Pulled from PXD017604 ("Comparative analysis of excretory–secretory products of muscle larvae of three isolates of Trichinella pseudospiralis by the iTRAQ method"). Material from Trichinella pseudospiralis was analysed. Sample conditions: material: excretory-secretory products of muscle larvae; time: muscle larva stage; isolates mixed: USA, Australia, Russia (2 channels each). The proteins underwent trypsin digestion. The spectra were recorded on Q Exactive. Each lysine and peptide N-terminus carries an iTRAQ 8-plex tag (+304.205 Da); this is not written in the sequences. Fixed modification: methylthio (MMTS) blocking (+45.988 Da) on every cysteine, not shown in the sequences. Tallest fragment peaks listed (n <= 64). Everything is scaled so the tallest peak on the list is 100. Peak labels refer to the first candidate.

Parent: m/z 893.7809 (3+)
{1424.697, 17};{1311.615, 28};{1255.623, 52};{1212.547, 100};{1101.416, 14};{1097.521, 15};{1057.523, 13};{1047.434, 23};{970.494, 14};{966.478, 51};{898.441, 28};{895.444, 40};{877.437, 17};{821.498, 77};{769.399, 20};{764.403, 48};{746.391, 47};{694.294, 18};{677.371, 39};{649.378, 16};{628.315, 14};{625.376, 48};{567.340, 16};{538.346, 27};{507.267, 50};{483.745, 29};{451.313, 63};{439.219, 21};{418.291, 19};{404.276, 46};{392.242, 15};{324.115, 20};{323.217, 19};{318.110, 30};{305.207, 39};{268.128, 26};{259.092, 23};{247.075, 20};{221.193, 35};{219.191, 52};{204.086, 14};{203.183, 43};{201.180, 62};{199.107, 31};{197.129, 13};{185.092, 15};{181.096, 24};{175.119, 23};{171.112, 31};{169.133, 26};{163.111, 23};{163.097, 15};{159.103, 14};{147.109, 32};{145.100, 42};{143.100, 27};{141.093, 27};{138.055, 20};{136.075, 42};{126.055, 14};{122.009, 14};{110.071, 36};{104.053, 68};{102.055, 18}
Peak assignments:
ion	m/z
y1 +K	451.313
y2 +S	538.346
y3 +S	625.376
y5 +PV	821.498
y6 +C	970.494
y7 +S	1057.523
y9 +PT	1255.623
y9++	628.315
b1 +S	392.242
b2 +D	507.267
b4 +GL	677.371
b5 +S	764.403
b6 +M	895.444
b7 +A	966.478
b8 +M	1097.521
b9 +D	1212.547
b10 +V	1311.615
b11 +L	1424.697
b5-H2O	746.391
b6-H2O	877.437
a4	649.378
PV-CO internal	169.133
GL internal	171.112
PT-H2O internal	181.096
PV internal	197.129
PT internal	199.107
MD internal	247.075
AMD internal	318.110
immonium M	104.053
Possible peptides:
1) SDGLSMAMDVLPTSCPVSSK [very strong]
Modifications: only the fixed ones
Precursor error: -1.5 ppm
Backbone bonds with an ion: 16 of 19
Measured neutral mass: 2678.321 Da
Looks chimeric with: VYSDECPTTTEEYDQIECR (3+, m/z 893.04): y1 175.119, y2 324.115, b2 567.340, y5 694.294, b4 769.399, b5 898.441, b6 1047.434